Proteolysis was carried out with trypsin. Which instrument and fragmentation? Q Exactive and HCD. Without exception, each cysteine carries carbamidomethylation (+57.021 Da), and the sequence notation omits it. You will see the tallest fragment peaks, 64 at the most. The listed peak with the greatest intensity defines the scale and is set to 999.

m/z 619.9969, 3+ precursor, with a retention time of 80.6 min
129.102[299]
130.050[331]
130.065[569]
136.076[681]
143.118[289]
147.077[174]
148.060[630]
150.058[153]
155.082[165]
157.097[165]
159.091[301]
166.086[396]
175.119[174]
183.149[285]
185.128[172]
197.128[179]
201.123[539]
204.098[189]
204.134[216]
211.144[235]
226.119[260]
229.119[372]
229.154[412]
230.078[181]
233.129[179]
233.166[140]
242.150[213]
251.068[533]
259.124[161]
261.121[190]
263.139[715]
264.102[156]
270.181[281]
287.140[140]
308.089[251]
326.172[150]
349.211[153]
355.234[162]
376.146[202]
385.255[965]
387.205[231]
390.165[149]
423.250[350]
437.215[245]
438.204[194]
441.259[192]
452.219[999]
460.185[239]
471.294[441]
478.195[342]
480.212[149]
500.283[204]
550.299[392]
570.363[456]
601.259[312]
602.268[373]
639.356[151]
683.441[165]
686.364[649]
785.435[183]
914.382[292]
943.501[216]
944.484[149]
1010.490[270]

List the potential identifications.
QLLPQMGFGTVWDPIR (confidence 99%)

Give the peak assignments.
{"imm(W)": 159.091, "y1": 175.119, "b2": 242.150, "b3": 355.234, "y3": 385.255, "y4": 500.283, "y5": 686.364, "y6": 785.435, "y8": 943.501}

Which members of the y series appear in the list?
y1, y3, y4, y5, y6 and y8.